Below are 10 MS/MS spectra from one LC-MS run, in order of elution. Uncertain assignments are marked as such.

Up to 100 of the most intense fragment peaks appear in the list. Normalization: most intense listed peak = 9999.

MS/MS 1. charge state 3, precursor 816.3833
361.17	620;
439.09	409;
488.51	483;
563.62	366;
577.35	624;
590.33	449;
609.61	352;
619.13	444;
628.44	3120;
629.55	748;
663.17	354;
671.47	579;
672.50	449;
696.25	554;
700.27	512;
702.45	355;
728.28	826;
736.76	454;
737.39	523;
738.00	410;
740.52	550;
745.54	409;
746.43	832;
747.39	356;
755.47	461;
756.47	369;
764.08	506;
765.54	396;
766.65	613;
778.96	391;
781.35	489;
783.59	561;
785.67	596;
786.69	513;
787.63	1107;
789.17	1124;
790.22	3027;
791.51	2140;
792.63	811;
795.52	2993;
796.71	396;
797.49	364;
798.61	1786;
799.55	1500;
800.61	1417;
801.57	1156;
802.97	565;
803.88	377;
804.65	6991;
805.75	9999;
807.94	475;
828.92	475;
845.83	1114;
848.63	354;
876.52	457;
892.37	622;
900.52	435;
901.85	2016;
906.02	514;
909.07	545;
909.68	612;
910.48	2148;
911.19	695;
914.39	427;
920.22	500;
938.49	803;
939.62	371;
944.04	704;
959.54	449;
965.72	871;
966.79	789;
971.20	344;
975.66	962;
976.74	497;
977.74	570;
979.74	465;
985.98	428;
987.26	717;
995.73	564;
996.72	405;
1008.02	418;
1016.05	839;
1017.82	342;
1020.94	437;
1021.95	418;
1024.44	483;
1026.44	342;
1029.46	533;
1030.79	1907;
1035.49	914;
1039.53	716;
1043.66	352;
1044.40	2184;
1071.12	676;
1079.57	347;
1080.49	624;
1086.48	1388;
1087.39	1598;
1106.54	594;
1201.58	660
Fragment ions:
361.17,y3 +ADR
628.44,y6 +PGI
791.51,y7 +Y
938.49,y8 +M(+15.99)
1039.53,y9 +T
577.35,b4
876.52,b7 +ANN
975.66,b8 +V
1106.54,b9 +M
910.48,b16++
1044.40,b19++ +PGI
746.43,b14-H2O++
629.55,y6 isotope
792.63,y7 isotope
939.62,y8 isotope
976.74,b8 isotope
Candidates:
  K(+57.02)DLYANNVMSGGTTM(+15.99)YPGIADR | 0.30
  KD(+57.02)LYANNVMSGGTTM(+15.99)YPGIADR | 0.25
  (+57.02)-KDLYANNVMSGGTTM(+15.99)YPGIADR | 0.15
The doubt is over which residue is modified.

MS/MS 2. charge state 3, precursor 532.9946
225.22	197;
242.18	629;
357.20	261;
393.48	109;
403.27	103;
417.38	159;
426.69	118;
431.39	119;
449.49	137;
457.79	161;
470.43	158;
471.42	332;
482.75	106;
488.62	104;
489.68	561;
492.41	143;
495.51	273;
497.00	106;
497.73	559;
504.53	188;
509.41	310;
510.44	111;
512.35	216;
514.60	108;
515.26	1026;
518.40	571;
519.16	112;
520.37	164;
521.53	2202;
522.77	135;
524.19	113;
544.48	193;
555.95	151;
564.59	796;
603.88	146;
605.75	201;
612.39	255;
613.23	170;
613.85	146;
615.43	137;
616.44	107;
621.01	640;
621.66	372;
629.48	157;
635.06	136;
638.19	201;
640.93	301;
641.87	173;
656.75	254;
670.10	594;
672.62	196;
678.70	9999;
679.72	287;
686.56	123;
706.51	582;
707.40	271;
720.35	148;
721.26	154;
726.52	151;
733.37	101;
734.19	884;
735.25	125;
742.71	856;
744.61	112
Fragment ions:
515.26,y8++
564.59,y9++ +V
621.01,y10++ +L
678.70,y11++ +D
742.71,y12++ +Q
242.18,b2 +LQ
357.20,b3 +D
Candidates:
  LQDLVDKLQLK(+57.02)VK | 0.45
  LQDLVDK(+57.02)LQLKVK | 0.15
  LQDLVD(+57.02)KLQLKVK | 0.05
The doubt is over which residue is modified.

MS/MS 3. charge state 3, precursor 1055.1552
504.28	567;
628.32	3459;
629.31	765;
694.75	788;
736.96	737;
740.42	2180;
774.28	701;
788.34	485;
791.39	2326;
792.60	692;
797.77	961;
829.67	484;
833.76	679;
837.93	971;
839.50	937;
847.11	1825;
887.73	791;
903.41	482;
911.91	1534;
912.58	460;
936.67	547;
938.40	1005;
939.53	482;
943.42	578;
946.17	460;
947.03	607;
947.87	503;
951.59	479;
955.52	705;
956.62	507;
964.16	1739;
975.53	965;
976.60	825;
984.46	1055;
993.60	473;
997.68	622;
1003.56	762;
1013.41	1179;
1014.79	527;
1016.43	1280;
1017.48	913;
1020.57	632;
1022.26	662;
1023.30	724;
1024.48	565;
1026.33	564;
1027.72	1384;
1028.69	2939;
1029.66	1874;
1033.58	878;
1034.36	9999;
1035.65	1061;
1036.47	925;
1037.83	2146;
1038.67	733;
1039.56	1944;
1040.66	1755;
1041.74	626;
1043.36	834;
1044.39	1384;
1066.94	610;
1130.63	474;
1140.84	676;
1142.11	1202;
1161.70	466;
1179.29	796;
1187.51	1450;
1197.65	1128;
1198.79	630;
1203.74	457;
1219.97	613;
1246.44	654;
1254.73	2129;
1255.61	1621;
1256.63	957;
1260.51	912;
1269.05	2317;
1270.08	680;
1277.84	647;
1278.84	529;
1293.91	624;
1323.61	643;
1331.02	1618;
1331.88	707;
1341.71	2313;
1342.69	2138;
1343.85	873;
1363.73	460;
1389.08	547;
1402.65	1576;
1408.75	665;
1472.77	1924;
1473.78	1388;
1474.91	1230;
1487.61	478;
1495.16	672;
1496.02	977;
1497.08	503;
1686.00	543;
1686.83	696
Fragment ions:
628.32,y6
791.39,y7 +Y
938.40,y8 +M(+15.99)
1039.56,y9 +T
1197.65,y11 +GT
1254.73,y12 +G
1341.71,y13 +S
1472.77,y14 +M
1686.00,y16 +NV
797.77,y22+++
1331.02,y24++ +IR(+0.98)
504.28,b4
1130.63,b9
911.91,b15++
955.52,b16++ +S
1269.05,b22++
1323.61,y13-H2O
629.31,y6 isotope
939.53,y8 isotope
1198.79,y11 isotope
1255.61,y12 isotope
1342.69,y13 isotope
1473.78,y14 isotope
1686.83,y16 isotope
Candidates:
  C(+57.02)DIDIR(+0.98)KDLYANNVMSGGTTM(+15.99)YPGIADR | 0.30
  C(+57.02)DIDIRKDLYAN(+0.98)NVMSGGTTM(+15.99)YPGIADR | 0.25
  C(+57.02)DIDIRKDLYANN(+0.98)VMSGGTTM(+15.99)YPGIADR | 0.25
The doubt is over which residue is modified.

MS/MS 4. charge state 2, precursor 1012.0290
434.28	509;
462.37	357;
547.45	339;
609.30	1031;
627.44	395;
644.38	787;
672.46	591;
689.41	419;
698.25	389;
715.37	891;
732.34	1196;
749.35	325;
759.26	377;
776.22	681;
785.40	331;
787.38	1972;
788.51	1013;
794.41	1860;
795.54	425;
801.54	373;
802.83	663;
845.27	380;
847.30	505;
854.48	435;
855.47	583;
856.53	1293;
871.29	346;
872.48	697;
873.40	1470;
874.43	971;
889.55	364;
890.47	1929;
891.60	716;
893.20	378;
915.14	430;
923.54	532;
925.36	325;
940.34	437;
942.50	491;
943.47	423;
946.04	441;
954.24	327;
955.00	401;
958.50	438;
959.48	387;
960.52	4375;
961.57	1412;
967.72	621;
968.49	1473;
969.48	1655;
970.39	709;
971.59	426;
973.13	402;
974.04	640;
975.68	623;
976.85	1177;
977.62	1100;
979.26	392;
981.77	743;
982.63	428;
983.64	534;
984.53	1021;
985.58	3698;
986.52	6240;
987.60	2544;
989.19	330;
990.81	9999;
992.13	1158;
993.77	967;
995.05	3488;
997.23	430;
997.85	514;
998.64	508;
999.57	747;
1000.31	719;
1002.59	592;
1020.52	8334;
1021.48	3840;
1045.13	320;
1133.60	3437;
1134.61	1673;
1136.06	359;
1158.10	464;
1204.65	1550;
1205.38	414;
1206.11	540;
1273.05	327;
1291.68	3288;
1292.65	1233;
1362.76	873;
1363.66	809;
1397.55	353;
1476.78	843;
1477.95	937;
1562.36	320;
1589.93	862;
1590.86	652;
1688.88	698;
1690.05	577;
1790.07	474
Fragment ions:
462.37,y4
609.30,y5 +F
794.41,y7 +GQ
923.54,y8 +E
1020.52,y9 +P
1133.60,y10 +I
1204.65,y11 +A
1291.68,y12 +S
1362.76,y13 +A
1476.78,y14 +N
1589.93,y15 +L
1688.88,y16 +V
434.28,b3 +YK(+43.01)V
547.45,b4 +L
732.34,b6 +NA
890.47,b8 +SA
1790.07,b16
1002.59,y9-H2O
644.38,b5-NH3
715.37,b6-NH3
801.54,b7-H2O
872.48,b8-H2O
873.40,b8-NH3
985.58,b9-H2O
986.52,b9-NH3
874.43,b8-NH3 isotope
891.60,b8 isotope
987.60,b9-NH3 isotope
1021.48,y9 isotope
1134.61,y10 isotope
1292.65,y12 isotope
1363.66,y13 isotope
1477.95,y14 isotope
1590.86,y15 isotope
1690.05,y16 isotope
Candidates:
  YK(+43.01)VLNASAIPEGQFIDSK | 0.60
  (+43.01)-YKVLNASAIPEGQFIDSK | 0.25
The doubt is over which residue is modified.

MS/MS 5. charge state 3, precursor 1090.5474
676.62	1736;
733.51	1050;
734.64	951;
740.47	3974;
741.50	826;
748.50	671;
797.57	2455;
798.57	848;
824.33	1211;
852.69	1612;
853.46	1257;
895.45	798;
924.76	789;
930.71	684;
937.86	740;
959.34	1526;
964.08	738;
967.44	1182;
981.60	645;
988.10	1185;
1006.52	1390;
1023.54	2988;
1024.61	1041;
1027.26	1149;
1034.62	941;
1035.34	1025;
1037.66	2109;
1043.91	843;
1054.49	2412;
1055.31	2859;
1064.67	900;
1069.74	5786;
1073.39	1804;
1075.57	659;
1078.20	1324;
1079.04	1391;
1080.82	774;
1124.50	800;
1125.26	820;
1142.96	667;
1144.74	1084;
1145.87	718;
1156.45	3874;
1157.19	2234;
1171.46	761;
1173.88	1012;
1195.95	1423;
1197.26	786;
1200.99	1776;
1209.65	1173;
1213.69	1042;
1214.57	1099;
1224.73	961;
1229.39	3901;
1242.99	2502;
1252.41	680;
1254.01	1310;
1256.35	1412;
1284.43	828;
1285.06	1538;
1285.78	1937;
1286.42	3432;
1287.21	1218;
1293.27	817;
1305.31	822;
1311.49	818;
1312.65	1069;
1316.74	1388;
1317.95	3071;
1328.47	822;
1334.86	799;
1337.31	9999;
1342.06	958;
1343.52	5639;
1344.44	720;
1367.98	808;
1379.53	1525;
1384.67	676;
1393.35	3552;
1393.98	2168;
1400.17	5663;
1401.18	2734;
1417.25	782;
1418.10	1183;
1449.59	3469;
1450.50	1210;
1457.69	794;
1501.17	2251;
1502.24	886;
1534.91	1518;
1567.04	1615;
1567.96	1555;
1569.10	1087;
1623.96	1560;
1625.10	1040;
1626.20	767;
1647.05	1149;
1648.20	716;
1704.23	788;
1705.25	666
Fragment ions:
740.47,y6
1144.74,y10
930.71,y16++
1078.20,y18++ +TH(+57.02)
1156.45,y20++ +GV
1213.69,y21++ +D
1285.78,y23++ +SG
1343.52,y24++ +D
1400.17,y25++ +L
1449.59,y26++ +V
959.34,b10
1623.96,b16
1173.88,b22++
1418.10,b27++
1305.31,b25-H2O++
741.50,y6 isotope
1145.87,y10 isotope
1625.10,b16 isotope
Candidates:
  TTGIVLDSGDGVTH(+57.02)NVPIYEGYALPHAIM(+15.99)R | 0.35
  TTGIVLDSGDGVTHNVPIYE(+57.02)GYALPHAIM(+15.99)R | 0.20
  TTGIVLDSGDGVTH(+57.02)NVPIYEGYALP(+15.99)HAIMR | 0.10
The doubt is over which residue is modified.

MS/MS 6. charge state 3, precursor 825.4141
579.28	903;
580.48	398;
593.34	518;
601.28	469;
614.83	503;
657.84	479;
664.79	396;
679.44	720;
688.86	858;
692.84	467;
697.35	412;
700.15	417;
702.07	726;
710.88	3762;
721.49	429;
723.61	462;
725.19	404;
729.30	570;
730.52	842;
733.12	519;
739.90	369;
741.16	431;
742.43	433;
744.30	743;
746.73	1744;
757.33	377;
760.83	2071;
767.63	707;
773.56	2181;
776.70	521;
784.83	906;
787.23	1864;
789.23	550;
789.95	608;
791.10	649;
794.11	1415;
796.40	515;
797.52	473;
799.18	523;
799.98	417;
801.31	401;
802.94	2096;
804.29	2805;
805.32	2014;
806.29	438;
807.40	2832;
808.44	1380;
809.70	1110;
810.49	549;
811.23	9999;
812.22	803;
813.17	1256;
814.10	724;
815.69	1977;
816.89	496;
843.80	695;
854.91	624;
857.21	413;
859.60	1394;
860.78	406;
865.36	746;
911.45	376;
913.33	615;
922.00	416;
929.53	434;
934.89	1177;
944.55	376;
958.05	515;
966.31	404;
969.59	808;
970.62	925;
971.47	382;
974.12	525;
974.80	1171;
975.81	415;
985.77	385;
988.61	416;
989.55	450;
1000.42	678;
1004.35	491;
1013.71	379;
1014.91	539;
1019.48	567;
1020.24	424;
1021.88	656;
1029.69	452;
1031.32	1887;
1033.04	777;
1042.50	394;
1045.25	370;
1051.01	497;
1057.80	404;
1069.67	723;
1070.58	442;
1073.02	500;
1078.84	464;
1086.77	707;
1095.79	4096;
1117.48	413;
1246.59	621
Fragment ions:
988.61,y9
1117.48,y10 +E
1246.59,y11 +E
974.80,y17++
1031.32,y18++ +L
1095.79,y19++ +E
773.56,y20+++ +K
757.33,b6
970.62,y9-H2O
859.60,y8 or y15++
Candidates:
  (+43.01)-IKELTERAEDEEEINAELTAK | 0.70
  IK(+43.01)ELTERAEDEEEINAELTAK | 0.15
The doubt is over which residue is modified.

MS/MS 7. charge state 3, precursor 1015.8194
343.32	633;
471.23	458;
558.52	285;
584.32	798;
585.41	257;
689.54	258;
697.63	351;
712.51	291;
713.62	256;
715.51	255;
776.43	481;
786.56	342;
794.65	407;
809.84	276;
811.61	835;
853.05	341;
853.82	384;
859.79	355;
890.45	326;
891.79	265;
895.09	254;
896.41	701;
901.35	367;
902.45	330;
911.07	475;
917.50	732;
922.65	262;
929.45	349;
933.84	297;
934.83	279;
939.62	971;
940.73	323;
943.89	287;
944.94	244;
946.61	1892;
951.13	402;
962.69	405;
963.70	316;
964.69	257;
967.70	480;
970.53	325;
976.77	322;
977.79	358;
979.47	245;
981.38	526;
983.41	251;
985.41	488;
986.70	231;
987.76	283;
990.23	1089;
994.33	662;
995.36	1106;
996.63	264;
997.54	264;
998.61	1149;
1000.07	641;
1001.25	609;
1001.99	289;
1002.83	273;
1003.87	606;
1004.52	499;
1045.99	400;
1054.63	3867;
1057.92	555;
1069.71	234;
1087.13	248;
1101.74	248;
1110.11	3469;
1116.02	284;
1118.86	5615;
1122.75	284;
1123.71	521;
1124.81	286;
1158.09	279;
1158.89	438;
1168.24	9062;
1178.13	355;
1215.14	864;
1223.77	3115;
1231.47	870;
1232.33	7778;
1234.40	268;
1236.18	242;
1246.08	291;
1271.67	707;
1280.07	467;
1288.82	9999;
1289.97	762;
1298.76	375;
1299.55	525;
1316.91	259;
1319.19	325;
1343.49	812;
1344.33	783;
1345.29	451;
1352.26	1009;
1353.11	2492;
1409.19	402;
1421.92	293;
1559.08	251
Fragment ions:
776.43,y6
1118.86,y8 +E(+57.02)R
853.05,y14++
1231.47,y21++
1352.26,y23++ +QL
343.32,b3 +NDL
471.23,b4 +Q
584.32,b5 +L
712.51,b6 +Q
811.61,b7 +V
939.62,b8 +Q
1343.49,y23-H2O++
998.61,a9
585.41,b5 isotope
940.73,b8 isotope
Candidates:
  NDLQLQVQSEADSLADAEE(+57.02)RC(+57.02)DQLIK | 0.10
  NDLQLQVQSE(+57.02)ADSLADAEERC(+57.02)DQLIK | 0.05
  NDLQLQVQSEADSLAD(+57.02)AEERC(+57.02)DQLIK | 0.05
  NDLQLQVQSEADSLADAE(+57.02)ERC(+57.02)DQLIK | 0.05
The doubt is over which residue is modified.

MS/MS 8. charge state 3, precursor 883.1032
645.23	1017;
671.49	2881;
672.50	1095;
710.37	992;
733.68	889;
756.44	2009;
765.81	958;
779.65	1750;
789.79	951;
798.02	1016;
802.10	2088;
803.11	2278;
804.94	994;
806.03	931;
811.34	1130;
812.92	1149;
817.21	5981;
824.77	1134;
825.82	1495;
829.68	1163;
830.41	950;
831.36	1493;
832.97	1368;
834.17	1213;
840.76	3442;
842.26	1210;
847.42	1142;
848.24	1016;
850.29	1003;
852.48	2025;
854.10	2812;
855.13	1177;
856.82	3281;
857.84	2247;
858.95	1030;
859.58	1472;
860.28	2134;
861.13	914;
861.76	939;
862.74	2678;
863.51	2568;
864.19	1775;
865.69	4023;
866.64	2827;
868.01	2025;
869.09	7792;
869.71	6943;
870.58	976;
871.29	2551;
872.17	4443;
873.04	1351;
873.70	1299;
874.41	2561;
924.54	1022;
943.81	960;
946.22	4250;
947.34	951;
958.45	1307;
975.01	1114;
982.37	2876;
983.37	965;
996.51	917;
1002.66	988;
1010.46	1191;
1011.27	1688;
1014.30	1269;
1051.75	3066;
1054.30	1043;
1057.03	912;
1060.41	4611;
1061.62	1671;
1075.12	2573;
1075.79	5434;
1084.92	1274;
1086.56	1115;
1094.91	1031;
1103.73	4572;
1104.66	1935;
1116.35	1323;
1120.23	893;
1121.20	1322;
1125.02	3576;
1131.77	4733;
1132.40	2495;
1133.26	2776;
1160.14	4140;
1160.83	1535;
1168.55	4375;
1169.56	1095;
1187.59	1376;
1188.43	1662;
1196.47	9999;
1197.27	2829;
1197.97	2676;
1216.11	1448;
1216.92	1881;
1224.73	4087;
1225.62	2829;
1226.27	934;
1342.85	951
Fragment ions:
756.44,y6
924.54,y15++
1010.46,y16++ +D(+57.02)
1103.73,y17++ +W
1160.14,y18++ +L
1224.73,y19++ +E
817.21,y13++ or y19+++
Candidates:
  AKELWD(+57.02)TLYQLETDKFEFGEK | 0.45
  (+57.02)-AKELWDTLYQLETDKFEFGEK | 0.15
  AKE(+57.02)LWDTLYQLETDKFEFGEK | 0.05
The doubt is over which residue is modified.

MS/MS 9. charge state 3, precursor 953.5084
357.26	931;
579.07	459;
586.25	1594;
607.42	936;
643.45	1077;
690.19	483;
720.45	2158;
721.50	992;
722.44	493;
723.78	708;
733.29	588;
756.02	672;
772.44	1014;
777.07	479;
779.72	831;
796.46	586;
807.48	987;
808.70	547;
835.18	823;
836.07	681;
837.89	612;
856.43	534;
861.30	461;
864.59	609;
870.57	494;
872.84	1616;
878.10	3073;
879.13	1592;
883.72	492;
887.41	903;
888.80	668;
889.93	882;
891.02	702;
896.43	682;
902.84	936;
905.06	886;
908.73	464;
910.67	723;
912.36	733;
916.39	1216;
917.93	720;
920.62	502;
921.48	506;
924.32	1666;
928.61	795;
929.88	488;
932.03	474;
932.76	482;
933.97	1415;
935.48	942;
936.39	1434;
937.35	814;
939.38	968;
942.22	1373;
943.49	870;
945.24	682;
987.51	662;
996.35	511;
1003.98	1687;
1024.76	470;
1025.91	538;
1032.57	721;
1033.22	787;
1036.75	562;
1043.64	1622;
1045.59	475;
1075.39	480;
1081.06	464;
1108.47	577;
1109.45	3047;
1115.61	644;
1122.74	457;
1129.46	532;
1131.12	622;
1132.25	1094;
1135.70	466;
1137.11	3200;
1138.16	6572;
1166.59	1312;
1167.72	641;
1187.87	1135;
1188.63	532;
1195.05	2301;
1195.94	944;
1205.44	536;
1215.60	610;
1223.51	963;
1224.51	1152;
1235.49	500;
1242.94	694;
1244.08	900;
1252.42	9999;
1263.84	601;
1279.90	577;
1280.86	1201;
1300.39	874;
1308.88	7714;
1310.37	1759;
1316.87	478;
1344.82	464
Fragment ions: none
Candidates: no confident match

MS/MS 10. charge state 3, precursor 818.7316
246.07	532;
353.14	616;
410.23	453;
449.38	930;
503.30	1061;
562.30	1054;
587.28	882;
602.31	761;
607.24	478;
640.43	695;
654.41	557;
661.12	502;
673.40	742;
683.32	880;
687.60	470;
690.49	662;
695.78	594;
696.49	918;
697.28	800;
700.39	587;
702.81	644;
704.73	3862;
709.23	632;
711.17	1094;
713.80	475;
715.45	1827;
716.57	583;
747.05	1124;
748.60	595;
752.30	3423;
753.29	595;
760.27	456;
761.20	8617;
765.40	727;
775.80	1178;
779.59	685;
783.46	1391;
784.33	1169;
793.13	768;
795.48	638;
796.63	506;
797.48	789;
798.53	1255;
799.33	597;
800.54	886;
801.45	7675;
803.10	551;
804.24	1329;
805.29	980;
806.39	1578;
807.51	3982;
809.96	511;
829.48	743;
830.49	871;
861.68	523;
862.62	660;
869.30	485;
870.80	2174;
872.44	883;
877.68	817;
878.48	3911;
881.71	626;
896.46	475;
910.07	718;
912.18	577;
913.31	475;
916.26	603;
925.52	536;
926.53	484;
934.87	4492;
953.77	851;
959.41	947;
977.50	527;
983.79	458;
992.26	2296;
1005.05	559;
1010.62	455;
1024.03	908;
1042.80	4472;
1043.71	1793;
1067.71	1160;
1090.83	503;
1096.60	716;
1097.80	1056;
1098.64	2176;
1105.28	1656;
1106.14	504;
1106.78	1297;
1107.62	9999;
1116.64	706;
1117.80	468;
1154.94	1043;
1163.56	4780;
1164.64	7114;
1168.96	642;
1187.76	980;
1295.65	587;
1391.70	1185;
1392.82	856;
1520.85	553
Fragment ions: none
Candidates: unassigned

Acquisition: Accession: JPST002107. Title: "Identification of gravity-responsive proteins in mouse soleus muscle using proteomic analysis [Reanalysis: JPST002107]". Sample from Mus musculus. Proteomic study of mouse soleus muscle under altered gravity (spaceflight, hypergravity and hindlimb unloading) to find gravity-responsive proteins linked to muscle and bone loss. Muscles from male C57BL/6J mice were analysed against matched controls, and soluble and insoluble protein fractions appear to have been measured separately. Recorded for this sample: strain: C57BL/6J; material: soleus muscle; treatment: hindlimb unloading. Proteolytic enzyme: trypsin. MS instrument: LTQ Orbitrap Elite. Low-resolution MS/MS; allow 0.5 m/z on fragment masses.